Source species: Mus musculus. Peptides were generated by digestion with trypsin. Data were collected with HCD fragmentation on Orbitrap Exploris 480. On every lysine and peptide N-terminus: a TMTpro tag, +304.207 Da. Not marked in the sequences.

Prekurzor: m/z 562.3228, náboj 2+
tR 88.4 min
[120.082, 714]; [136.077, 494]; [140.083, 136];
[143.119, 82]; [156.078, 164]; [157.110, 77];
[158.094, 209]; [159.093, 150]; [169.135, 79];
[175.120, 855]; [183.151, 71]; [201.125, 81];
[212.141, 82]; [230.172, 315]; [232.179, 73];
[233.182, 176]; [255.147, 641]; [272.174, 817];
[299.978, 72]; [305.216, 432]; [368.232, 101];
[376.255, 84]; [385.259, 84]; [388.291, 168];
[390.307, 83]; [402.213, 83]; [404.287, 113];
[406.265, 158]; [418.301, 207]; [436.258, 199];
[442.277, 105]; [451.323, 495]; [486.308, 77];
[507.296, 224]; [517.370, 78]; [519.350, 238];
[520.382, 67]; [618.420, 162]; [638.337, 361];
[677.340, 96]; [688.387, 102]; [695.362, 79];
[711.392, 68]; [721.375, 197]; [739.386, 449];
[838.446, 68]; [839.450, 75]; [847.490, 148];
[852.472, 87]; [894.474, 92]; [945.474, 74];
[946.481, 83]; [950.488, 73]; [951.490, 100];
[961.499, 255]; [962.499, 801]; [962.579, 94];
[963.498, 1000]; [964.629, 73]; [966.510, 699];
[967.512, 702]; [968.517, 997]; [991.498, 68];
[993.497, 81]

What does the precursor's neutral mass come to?
1122.631 Da, obtained as 2 × (m/z − 1.00728).

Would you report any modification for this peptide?
No modifications to list.

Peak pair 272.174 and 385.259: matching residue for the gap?
Peak-to-peak difference 113.085; matches leucine or isoleucine (L/I), residue mass 113.084.

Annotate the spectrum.
y1-H2O (157.110), y1-NH3 (158.094), y1 (175.120), y2-NH3 (255.147), y2 (272.174), tag ion (305.216), y3-NH3 (368.232), y3 (385.259), b1 (436.258), y4 (486.308), b2 (507.296), b3 (638.337), y6 (688.387), a4 (711.392), b4-H2O (721.375), b4 (739.386), b5 (852.472)

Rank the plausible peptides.
MAMTLPR (confidence 0.99)

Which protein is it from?
Tyrosine-protein kinase ABL2 (Abl2, Q4JIM5), residues 799 to 805.

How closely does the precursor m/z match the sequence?
The deviation from the calculated m/z of 562.3180 is +8.6 ppm.

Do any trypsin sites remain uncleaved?
There are none.